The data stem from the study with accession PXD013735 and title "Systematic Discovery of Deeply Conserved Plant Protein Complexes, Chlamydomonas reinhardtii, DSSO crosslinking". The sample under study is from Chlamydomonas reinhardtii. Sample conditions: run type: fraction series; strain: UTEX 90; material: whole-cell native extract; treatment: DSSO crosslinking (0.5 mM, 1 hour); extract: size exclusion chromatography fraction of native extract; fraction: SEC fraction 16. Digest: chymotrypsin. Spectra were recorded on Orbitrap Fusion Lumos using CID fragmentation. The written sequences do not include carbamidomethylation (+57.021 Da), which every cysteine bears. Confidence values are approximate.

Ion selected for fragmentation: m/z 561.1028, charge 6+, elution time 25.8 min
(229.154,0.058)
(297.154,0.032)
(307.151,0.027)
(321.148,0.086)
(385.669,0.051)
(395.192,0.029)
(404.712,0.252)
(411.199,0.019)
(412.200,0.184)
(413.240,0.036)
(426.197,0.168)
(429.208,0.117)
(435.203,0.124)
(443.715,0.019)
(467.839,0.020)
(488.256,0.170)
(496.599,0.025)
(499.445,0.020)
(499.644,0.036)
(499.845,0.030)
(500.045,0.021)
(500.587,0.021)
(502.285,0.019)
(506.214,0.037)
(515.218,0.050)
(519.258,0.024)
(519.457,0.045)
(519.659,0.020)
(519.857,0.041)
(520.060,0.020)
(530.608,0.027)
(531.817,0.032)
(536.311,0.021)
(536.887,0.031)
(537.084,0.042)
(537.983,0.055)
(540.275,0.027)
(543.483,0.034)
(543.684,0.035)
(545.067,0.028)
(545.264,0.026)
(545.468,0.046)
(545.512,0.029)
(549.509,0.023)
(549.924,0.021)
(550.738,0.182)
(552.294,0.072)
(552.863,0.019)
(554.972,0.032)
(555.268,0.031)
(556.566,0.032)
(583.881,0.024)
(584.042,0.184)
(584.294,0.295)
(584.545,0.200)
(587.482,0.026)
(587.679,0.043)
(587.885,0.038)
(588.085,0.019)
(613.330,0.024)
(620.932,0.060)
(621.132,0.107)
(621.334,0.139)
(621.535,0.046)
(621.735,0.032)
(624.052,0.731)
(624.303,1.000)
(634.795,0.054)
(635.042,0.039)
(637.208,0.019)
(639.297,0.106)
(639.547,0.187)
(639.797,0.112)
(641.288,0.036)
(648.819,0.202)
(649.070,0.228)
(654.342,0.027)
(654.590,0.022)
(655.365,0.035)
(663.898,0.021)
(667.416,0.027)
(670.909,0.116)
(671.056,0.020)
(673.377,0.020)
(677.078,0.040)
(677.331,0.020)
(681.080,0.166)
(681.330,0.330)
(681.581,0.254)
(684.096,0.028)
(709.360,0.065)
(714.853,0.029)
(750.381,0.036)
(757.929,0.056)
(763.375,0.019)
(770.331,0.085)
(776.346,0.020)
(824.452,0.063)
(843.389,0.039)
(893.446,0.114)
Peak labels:
y7++ 404.712
b4+ 429.208
b6+ +PD 641.288
b7+ +E 770.331
y11-NH3++ 639.797
b3-H2O+ 297.154
b4-H2O+ 411.199
b14-NH3++ 776.346
Possible peptides:
1. VQSNPDEVCPAGWKPGDKTM[Oxidation]KPDPKGSKEY 0.60
Measured neutral mass: 3360.573 Da